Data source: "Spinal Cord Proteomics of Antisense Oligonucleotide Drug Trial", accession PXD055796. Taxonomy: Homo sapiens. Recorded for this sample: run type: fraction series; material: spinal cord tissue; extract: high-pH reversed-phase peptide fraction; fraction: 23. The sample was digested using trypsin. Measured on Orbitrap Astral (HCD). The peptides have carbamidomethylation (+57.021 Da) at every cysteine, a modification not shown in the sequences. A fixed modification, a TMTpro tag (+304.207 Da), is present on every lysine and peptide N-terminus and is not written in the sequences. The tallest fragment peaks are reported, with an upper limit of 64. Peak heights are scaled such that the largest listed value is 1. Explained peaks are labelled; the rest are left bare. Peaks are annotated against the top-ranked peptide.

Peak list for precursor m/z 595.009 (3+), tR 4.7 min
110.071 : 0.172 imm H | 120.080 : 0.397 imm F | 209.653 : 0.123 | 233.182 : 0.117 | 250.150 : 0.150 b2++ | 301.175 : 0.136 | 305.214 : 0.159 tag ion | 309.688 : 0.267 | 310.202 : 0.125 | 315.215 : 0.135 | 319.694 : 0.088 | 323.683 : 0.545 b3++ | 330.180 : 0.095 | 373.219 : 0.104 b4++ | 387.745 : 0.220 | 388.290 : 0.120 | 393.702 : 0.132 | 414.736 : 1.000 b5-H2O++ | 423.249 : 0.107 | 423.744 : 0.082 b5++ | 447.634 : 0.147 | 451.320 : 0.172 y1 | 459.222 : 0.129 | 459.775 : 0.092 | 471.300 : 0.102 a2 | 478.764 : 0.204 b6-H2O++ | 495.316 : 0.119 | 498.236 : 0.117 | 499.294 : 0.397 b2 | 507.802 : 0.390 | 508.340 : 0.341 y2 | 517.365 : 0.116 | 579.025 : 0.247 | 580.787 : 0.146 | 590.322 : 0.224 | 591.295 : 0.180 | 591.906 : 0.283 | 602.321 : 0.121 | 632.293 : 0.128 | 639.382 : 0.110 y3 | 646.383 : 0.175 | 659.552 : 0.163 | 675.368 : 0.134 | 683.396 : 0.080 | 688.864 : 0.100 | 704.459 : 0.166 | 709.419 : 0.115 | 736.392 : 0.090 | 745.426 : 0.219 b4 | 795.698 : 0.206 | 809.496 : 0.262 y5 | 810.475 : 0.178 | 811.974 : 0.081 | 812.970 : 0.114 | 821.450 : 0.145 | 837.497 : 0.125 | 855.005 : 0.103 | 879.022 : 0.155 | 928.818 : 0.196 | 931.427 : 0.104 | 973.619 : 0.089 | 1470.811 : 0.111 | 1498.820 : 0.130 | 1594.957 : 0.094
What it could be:
1) GHFVTQVAMGK (very high, 99%)
Modifications: only the fixed ones
Chemical formula: C68[13C]14H133N17[15N]4O20S
Calculated monoisotopic mass: 1782.0108 Da
Bond coverage: 8 of 10
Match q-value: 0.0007
Observed mass: 1782.005 Da